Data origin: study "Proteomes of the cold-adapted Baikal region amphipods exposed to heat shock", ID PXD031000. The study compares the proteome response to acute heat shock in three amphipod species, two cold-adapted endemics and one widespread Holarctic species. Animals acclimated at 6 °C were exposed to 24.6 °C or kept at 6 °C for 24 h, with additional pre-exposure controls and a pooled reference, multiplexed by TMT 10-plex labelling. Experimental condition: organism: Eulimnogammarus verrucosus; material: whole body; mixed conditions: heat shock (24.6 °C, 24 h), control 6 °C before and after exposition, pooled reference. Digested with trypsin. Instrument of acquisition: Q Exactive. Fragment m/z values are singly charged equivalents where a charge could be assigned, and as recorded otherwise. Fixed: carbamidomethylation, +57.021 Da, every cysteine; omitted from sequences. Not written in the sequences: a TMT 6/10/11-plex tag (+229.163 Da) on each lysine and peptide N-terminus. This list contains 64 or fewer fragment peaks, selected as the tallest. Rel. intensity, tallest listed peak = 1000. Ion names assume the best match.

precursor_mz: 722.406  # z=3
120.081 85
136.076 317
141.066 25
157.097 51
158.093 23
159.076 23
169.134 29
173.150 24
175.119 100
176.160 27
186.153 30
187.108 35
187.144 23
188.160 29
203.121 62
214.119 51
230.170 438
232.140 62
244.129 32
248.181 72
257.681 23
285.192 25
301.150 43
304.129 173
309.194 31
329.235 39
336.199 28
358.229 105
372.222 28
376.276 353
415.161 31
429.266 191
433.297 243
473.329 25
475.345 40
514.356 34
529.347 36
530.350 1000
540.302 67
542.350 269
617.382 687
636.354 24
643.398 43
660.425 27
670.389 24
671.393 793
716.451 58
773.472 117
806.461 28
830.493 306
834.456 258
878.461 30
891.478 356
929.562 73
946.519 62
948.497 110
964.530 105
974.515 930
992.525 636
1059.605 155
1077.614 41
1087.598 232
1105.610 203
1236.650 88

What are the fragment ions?
  376.276 y1 +K
  433.297 y2 +G
  530.350 y3 +P
  617.382 y4 +S
  309.194 y4^2
  716.451 y5 +V
  773.472 y6 +G
  830.493 y7 +G
  929.562 y8 +V
  358.229 b1 +Q
  429.266 b2 +A
  542.350 b3 +I
  671.393 b4 +E
  834.456 b5 +Y
  891.478 b6 +G
  992.525 b7 +T
  1105.610 b8 +L
  1236.650 b9 +M
  974.515 b7-H2O
  1087.598 b8-H2O
  514.356 a3
  643.398 a4
  806.461 a5
  964.530 a7
  1077.614 a8
  141.066 internal GT-H2O
  157.097 internal VG
  159.076 internal GT
  187.108 internal VS
  214.119 internal VGG
  244.129 internal GVS
  301.150 internal GGVS
  136.076 Imm-Y
  230.170 tag ion

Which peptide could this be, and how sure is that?
* QAIEYGTLMVGGVSPGK (prob. 99%)

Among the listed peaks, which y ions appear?
y1, y2, y3, y4, y5, y6, y7 and y8.

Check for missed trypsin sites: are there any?
The peptide contains none.